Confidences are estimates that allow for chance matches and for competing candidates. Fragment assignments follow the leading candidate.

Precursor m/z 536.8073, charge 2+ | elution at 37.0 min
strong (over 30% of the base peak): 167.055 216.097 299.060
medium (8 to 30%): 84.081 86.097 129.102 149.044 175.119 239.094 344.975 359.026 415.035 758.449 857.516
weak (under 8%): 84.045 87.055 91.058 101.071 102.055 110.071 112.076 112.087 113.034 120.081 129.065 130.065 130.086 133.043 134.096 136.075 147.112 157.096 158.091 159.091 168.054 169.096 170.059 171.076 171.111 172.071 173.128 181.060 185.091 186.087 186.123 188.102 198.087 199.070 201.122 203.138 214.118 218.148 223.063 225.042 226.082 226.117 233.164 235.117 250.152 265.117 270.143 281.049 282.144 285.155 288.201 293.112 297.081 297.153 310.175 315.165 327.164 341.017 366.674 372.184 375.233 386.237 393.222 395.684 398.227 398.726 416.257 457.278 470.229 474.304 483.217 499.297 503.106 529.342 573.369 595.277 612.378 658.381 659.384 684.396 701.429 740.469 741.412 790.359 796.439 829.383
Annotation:
175.119 y1
288.201 y2
375.233 y3
474.304 y4
573.369 y5
701.429 y6
758.449 y7
857.516 y8
216.097 b2
315.165 b3
372.184 b4
158.091 y1-17
457.278 y4-17
684.396 y6-17
198.087 b2-18
199.070 b2-17
297.153 b3-18
483.217 b5-17
188.102 a2
285.155 int VGQ
84.045 imm(Q-17)
86.097 imm(L/I)
87.055 imm(N)
101.071 imm(Q)
112.087 imm(R-17)
Top candidate: TNVGQVVSIR
How sure: 0.99
Theoretical neutral mass: 1071.6037 Da
Cleavages seen: 8 of 9
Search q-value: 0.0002
Order not fixed by the main ion series: T1-N2

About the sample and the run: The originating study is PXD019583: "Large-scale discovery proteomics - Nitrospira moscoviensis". Sample origin: Nitrospira moscoviensis. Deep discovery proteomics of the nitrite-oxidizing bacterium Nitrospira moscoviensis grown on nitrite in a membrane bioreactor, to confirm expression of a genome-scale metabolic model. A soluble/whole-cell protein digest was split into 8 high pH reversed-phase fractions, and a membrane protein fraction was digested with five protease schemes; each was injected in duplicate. Conditions of this sample: run type: fraction series; strain: M-1; genome: NZ_CP011801.1; material: cells; medium: NOB mineral salts medium with nitrite; setting: membrane bioreactor, steady state; extract: soluble protein fraction, high pH reversed-phase fractionated; fraction: high pH fraction 3. The digestion used trypsin. Instrument of acquisition: Q Exactive.